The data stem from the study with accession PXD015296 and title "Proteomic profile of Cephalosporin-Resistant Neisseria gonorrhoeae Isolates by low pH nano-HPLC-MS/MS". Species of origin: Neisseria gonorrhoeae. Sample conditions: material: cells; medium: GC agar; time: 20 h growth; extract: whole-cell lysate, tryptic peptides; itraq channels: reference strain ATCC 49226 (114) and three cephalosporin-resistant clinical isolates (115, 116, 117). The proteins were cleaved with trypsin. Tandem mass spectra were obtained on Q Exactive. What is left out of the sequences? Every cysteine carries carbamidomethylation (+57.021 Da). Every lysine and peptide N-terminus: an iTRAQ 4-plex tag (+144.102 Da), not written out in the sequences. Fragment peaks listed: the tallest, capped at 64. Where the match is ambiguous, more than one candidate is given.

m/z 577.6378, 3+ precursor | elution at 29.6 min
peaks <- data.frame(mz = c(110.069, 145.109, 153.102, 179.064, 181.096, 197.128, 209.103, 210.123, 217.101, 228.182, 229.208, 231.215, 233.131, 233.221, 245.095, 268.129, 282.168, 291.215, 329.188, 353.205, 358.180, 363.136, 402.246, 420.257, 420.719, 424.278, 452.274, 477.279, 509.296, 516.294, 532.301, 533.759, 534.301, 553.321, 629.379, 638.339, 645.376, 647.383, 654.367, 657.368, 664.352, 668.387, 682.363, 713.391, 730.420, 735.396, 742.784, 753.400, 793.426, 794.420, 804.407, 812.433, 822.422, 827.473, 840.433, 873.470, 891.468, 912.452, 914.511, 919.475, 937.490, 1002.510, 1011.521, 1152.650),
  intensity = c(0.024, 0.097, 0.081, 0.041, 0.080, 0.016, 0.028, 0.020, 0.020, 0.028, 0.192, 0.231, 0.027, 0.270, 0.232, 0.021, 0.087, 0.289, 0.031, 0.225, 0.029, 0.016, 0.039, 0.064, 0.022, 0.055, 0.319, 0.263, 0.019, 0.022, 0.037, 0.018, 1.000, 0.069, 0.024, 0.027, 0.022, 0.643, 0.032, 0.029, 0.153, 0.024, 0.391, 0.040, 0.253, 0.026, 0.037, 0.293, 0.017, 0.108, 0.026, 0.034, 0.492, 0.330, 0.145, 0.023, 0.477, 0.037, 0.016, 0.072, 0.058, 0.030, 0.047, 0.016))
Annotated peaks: 145.11 intact tag, 217.10 int PM[Oxidation]-CO, 245.10 int PM[Oxidation], 282.17 b1, 291.22 y1, 353.21 b2, 358.18 int PM[Oxidation]L, 402.25 y2-H2O, 420.26 y2, 420.72 b7(2+), 424.28 a3, 452.27 b3, 477.28 y3, 516.29 y4-H2O, 533.76 b9-H2O(2+), 534.30 y4, 553.32 b4, 629.38 y5-H2O, 647.38 y5, 654.37 a5, 664.35 b5-H2O, 682.36 b5, 730.42 y6-CH4SO, 735.40 b6-H2O, 753.40 b6, 794.42 y6, 812.43 a7, 822.42 b7-H2O, 827.47 y7-CH4SO, 840.43 b7, 873.47 y7-H2O, 891.47 y7, 914.51 y8-CH4SO, 919.48 b8-H2O, 937.49 b8
Interpretation: HAVTEASPM[Oxidation]LGGEK
ID confidence: high, 99%
Competing matches: -
Precursor mass error: +0.2 ppm | Explained intensity: 81% | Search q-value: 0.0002 | From protein: Small ribosomal subunit protein bS6 (rpsF, O07813) | Residues: 94-107 | Order not shown by the fragments: none